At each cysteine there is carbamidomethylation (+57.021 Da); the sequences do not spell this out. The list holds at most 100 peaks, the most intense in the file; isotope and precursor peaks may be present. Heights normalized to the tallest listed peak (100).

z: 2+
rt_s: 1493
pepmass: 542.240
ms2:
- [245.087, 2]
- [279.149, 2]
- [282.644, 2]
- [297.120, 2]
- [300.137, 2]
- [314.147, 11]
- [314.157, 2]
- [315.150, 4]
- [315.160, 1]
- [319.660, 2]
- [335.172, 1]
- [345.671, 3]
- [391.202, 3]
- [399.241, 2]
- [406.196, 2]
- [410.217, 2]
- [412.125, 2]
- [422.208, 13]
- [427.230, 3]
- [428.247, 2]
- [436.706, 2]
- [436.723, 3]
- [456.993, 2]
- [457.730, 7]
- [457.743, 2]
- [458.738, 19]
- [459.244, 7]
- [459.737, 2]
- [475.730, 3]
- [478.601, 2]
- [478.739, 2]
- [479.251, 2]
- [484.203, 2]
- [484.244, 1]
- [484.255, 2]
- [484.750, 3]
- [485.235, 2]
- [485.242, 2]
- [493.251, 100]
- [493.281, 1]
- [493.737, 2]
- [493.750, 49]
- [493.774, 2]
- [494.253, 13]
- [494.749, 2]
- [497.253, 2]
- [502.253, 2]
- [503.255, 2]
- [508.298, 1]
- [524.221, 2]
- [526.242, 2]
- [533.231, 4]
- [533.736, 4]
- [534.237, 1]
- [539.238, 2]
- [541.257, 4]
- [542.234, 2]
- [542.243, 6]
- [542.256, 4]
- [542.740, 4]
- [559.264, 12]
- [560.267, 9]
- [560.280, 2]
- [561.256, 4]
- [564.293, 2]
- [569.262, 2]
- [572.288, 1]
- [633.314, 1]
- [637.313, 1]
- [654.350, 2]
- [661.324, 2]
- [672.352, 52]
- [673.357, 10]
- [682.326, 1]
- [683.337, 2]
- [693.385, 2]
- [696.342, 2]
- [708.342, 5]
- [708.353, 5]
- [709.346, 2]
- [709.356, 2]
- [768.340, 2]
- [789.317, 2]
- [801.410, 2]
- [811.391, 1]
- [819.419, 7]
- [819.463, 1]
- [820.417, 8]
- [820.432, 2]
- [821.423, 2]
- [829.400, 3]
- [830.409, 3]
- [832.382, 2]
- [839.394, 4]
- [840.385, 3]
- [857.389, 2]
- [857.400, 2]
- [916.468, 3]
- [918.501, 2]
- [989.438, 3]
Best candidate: S(ph)PFLHSGMK
Probability: 99%
Modifications: phosphorylation on S1
Elemental formula: C45H71N12O15PS
Intensity explained: 66%
Cleavages seen: 6 of 8
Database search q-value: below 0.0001
Peaks accounted for:
282.644  b5-H3PO4^2+
314.147  b3-H3PO4
315.150  b3-H3PO4 13C
335.172  y3
410.217  y7^2+
412.125  b3
422.208  y4
427.230  b4-H3PO4
458.738  y8^2+
459.244  y8^2+ 13C
493.251  precursor-H3PO4^2+
493.750  precursor-H3PO4^2+ 13C
494.253  precursor-H3PO4^2+ 13C2
533.231  precursor-H2O^2+
533.736  precursor-H2O^2+ 13C
534.237  precursor-H2O^2+ 13C2
542.234  precursor^2+
559.264  y5
564.293  b5-H3PO4
654.350  y6-H2O
672.352  y6
673.357  y6 13C
708.342  b7-H3PO4
709.346  b7-H3PO4 13C
801.410  y7-H2O
819.419  y7
839.394  b8-H3PO4
916.468  y8

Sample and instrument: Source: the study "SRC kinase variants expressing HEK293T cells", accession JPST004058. Taxonomy: Homo sapiens. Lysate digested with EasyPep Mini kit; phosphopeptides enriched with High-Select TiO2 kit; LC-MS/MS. Recorded for this sample: strain: HEK293T; material: cell lysate; extract: TiO2 phosphopeptide enrichment. The peptides result from digestion with trypsin.